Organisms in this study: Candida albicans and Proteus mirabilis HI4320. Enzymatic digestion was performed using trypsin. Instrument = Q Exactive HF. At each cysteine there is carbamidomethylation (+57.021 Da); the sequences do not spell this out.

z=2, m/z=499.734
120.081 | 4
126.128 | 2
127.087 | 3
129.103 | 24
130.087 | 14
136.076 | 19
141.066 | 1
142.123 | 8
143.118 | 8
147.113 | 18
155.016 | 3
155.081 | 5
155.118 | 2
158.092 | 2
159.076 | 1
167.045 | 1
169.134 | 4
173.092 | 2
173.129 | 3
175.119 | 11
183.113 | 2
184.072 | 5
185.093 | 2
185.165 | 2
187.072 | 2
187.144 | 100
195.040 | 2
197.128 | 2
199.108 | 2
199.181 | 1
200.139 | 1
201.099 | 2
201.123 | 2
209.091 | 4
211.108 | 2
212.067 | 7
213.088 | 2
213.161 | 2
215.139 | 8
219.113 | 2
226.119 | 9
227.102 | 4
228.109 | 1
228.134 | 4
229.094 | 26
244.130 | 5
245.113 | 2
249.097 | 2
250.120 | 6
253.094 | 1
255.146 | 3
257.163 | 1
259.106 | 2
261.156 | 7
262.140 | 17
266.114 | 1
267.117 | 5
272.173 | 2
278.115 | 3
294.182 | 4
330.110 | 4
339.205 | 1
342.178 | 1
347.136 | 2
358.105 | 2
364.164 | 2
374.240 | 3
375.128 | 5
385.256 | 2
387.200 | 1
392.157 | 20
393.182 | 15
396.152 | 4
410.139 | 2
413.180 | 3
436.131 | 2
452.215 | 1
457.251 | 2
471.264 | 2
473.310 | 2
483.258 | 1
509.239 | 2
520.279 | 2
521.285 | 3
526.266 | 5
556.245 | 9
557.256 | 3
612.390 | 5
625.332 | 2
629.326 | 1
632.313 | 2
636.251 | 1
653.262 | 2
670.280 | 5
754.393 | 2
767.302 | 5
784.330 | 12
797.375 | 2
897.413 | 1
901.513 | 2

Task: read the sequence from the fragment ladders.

Taking the precursor at m/z 499.734 with its charge of 2+, we get a neutral mass of 997.453 Da.

y series, C-terminal residue first, counted from water plus a proton (19.018):
y1 147.113: +128.095 = K
y2 262.140: +115.027 = D
y3 393.182: +131.042 = M
y4 556.245: +163.063 = Y
y6 784.330: +228.085 = a gap, perhaps M + P, or N + N
y7 897.413: +113.083 = L/I
End of the y ladder to MH+: 101.05 = T

That gives TL[228.085]YMDK; these steps do not settle the rest. L is written for L/I.

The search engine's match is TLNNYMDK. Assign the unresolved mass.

228.085 = NN (calculated 228.086)
Its calculated mass is 997.454 Da, and the precursor gives 997.453.

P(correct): 99%
Assignments: 147.113: y1; 262.140: y2; 393.182: y3; 556.245: y4; 784.330: y6; 897.413: y7; 215.139: b2; 129.103: y1-H2O; 130.087: y1-NH3; 244.130: y2-H2O; 245.113: y2-NH3; 653.262: y5-NH3; 767.302: y6-NH3; 197.128: b2-H2O; 187.144: a2; 200.139: int LN-CO; 201.099: int NN-CO; 228.134: int LN; 229.094: int NN; 250.120: int NY-CO; 278.115: int NY; 342.178: int LNN; 392.157: int NNY; 410.139: int YMD; 136.076: immonium Y